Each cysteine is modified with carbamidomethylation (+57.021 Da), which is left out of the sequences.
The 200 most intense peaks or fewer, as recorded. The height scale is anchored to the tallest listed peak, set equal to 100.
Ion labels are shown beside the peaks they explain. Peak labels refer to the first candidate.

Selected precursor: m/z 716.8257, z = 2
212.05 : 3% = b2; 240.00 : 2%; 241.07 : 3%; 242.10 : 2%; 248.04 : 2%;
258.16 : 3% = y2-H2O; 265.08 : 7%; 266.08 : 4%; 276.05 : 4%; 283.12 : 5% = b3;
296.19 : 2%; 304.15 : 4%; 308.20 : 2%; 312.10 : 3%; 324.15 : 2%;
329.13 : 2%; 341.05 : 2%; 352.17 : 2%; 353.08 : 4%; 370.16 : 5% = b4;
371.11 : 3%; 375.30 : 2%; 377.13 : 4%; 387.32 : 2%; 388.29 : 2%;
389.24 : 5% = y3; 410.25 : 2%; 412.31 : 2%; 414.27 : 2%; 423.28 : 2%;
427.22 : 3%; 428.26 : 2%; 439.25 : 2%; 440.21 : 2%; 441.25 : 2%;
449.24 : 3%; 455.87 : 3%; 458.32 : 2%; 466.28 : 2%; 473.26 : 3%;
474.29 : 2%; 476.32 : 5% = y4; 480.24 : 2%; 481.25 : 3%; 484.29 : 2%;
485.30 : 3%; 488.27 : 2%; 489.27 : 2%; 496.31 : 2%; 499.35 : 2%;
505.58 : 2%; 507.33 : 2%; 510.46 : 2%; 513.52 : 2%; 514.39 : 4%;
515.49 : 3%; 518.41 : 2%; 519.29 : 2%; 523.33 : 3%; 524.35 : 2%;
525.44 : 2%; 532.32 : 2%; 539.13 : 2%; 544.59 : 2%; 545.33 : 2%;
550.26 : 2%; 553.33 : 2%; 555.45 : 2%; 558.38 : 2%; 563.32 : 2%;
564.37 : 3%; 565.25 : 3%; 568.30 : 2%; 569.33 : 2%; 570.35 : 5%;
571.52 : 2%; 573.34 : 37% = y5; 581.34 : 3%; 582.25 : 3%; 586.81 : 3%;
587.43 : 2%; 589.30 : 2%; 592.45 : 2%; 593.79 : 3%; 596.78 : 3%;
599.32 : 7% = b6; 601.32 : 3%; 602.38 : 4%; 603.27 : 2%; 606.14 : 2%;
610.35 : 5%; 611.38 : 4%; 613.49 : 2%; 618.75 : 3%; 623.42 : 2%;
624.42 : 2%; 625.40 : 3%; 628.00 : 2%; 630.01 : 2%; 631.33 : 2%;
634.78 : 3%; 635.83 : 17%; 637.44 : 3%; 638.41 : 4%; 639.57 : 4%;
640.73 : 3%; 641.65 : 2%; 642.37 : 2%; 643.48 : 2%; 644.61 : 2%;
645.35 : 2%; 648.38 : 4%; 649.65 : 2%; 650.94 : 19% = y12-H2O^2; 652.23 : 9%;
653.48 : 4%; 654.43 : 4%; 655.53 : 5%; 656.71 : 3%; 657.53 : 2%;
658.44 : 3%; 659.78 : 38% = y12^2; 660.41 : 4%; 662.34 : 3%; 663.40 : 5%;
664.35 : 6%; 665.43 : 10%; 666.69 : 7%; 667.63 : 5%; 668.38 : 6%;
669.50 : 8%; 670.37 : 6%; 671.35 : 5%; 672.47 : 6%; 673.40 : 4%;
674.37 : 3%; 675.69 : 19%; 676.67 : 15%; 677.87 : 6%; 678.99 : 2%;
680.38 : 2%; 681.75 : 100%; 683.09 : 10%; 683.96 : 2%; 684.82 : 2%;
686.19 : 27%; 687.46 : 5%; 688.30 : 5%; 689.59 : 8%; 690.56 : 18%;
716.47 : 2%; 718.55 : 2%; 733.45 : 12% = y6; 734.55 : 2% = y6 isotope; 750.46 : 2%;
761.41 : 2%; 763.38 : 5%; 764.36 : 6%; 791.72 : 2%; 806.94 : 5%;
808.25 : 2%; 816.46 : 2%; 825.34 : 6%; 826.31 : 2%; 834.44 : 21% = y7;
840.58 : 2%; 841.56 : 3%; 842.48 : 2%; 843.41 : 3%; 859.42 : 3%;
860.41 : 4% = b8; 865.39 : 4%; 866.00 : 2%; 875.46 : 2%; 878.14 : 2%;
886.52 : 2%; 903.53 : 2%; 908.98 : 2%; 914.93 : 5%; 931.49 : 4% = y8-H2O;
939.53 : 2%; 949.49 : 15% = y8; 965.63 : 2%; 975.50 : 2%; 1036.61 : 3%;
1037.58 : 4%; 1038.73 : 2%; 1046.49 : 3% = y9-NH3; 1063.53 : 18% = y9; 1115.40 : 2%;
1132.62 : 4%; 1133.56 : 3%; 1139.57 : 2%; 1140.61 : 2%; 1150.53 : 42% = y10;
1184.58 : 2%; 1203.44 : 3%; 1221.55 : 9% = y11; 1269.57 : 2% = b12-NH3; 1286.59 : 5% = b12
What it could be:
1. NPASNDTCPSLEK (99%)
Modifications: only the fixed ones | Elemental formula: C57H93N17O24S | Calculated mass: 1431.6300 Da | Explained intensity: 27% | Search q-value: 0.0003 | Species: Mus musculus

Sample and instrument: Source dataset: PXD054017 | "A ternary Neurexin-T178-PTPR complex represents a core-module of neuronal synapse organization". The study's record names Mus musculus and Rattus norvegicus. Multi-epitope affinity purifications with many antibodies against synaptic proteins, using solubilized mouse brain membranes, were analysed by label-free MS to map trans-synaptic protein networks; IgG and target-knockout APs serve as negative controls. Knockdown of the tetraspanin T178B in cultured neurons tested its role in the Neurexin-T178-PTPR core module. Sample conditions: material: brain membrane fraction; treatment: affinity purification with anti-NRX1-3; method: Orbitrap Elite, CID top10. Protease for the digest: trypsin. Fragmentation technique: CID. Fragment m/z values are accurate only to about 0.5.